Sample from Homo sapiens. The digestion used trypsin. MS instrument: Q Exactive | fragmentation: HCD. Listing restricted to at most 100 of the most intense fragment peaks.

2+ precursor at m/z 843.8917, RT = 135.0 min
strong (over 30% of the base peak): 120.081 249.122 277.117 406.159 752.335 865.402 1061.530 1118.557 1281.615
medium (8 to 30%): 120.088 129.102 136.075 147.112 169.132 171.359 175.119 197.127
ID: FEEYGPVIEC[+45.9877]DIVK (0.99)
PTMs: methylthio (MMTS) blocking on C10 | Formula: C76H115N15O24S2 | Mass error: +0.5 ppm | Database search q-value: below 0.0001 | Observed mass: 1685.769 Da
Peaks accounted for: b2 = 277.117, y10 = 1118.557, a2 = 249.122, immonium F = 120.081, y9 = 1061.530, b3 = 406.159, y6 = 752.335, y11 = 1281.615, immonium Y = 136.075, y1 = 147.112, internal PV-28 = 169.132, internal PV = 197.127, y1-18 = 129.102